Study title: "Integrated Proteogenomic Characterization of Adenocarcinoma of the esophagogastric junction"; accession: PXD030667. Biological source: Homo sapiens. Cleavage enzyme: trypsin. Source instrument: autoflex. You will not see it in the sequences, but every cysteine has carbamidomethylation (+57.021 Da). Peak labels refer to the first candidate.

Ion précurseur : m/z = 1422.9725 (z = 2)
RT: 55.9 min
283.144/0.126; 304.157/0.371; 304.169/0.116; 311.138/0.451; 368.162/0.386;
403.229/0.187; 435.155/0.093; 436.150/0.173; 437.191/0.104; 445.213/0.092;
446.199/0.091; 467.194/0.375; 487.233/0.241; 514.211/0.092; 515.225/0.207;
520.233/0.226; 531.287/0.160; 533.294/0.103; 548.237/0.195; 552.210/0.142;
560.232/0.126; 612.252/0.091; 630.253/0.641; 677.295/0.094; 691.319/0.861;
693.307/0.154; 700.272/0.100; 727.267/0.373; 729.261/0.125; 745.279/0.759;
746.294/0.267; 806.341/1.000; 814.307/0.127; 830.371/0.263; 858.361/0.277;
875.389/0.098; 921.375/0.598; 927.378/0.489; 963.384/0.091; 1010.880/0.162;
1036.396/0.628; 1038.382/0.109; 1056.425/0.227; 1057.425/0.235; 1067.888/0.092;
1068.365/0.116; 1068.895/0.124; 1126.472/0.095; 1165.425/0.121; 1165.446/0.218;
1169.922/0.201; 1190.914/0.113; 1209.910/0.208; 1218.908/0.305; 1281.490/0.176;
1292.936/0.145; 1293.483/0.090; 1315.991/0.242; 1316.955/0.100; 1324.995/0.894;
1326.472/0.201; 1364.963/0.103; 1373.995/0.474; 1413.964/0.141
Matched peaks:
  304.157 y2 +ER
  403.229 y3 +V
  531.287 y4 +Q
  691.319 y5 +C
  806.341 y6 +D
  921.375 y7 +D
  1036.396 y8 +D
  1165.446 y9 +E
  311.138 b2 +YF
  368.162 b3 +G
  515.225 b4 +F
  630.253 b5 +D
  745.279 b6 +D
  858.361 b7 +L
  1218.908 y20-H3PO4^2
  612.252 b5-H2O
  727.267 b6-H2O
  927.378 b8-H3PO4
  1056.425 b9-H3PO4
  283.144 a2
  487.233 a4
  830.371 a7
  1373.995 precursor-H3PO4^2
  1413.964 precursor-H2O^2
  467.194 FGFD internal
  1057.425 b9-H3PO4 isotope
Proposed sequence: YFGFDDLS[Phospho]ES[Phospho]EDDEDDDCQVER
Reliability: 0.99
Molecular formula: C110H155N27O56P2S
Theoretical neutral mass: 2843.9307 Da
Precursor mass error: -0.1 ppm
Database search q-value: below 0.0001
Protein match: Wings apart-like protein homolog (WAPL, Q7Z5K2)
Species: Homo sapiens
Order taken from the database: Y1-F2, S8-D13, E21-R22